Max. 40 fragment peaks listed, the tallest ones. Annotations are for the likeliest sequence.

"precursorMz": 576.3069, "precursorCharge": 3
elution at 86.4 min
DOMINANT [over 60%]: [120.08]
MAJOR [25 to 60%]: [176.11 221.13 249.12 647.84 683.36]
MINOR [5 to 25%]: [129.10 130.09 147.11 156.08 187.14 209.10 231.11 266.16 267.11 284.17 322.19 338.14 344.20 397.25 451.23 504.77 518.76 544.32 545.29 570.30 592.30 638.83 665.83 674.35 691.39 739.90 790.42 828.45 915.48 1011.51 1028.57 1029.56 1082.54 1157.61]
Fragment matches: 147.11 (y1); 284.17 (y2); 397.25 (y3); 544.32 (y4); 691.39 (y5); 828.45 (y6); 915.48 (y7); 1028.57 (y8); 1157.61 (y9); 647.84 (y10++); 683.36 (y11++); 739.90 (y12++); 790.42 (y13++); 249.12 (b2); 570.30 (b5); 518.76 (b9++); 592.30 (b10++); 665.83 (b11++); 129.10 (y1-H2O); 130.09 (y1-NH3); 266.16 (y2-H2O); 638.83 (y10-H2O++); 674.35 (y11-H2O++); 231.11 (b2-H2O); 344.20 (b3-H2O); 221.13 (a2); 209.10 (int(AH)); 267.11 (int(HE)); 322.19 (int(IAH)); 338.14 (int(AHE)); 451.23 (int(IAHE)); 120.08 (immonium F)
Putative IDs:
1. FTIAHELSHFFLHK | near certain, 99%
PTMs: none; Precursor mass error: -0.1 ppm; Intensity explained: 84%; From protein: IrrE N-terminal-like domain-containing protein (Pden_0443, A1AZ63); Organism: Paracoccus denitrificans; Order not shown by the fragments: none

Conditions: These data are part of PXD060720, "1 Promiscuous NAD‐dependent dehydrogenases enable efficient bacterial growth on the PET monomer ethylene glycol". The sample originates from Paracoccus denitrificans SD1. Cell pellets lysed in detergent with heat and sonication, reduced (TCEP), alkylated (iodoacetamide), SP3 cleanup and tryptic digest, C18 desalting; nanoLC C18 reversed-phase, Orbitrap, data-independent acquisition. Proteolysis was carried out with trypsin. Instrument = Orbitrap Exploris 480; fragmentation = HCD.